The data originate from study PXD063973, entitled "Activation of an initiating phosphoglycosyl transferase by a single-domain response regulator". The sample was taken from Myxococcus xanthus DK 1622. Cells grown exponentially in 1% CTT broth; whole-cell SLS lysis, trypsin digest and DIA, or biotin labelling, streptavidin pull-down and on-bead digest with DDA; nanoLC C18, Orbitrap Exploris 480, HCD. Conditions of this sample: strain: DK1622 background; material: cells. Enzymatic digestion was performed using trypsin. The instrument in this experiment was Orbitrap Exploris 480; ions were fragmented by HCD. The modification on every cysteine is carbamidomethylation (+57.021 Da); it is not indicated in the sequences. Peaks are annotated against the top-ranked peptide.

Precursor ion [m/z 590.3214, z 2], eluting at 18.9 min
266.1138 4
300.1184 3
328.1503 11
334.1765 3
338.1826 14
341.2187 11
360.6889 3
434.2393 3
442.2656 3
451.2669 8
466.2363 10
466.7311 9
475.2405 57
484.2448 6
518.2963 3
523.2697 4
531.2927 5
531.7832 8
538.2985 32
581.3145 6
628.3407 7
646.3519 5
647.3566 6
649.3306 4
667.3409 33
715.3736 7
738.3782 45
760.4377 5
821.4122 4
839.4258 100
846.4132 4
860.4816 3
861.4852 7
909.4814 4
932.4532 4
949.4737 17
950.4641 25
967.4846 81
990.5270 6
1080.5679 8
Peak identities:
m/z 338.1826: y2 +YR
m/z 451.2669: y3 +L
m/z 538.2985: y4 +S
m/z 667.3409: y5 +E
m/z 334.1765: y5 2+
m/z 738.3782: y6 +A
m/z 839.4258: y7 +T
m/z 967.4846: y8 +Q
m/z 484.2448: y8 2+
m/z 1080.5679: y9 +L
m/z 341.2187: b3 +VLQ
m/z 442.2656: b4 +T
m/z 434.2393: y3-NH3
m/z 649.3306: y5-H2O
m/z 360.6889: y6-H2O 2+
m/z 821.4122: y7-H2O
m/z 949.4737: y8-H2O
m/z 950.4641: y8-NH3
m/z 475.2405: y8-H2O 2+
m/z 531.7832: y9-H2O 2+
m/z 581.3145: precursor-H2O 2+
Candidate peptides:
#1 VLQTAESLYR 99%
Mods: none | Elemental formula: C52H86N14O17 | Theoretical neutral mass: 1178.6295 Da | Intensity explained: 81% | Bonds covered: 8 of 9 | Protein: adenosine deaminase (add, Q1DC52) | Organism: Myxococcus xanthus | Measured neutral mass: 1178.628 Da | Peptide ends: one end was not made by the enzyme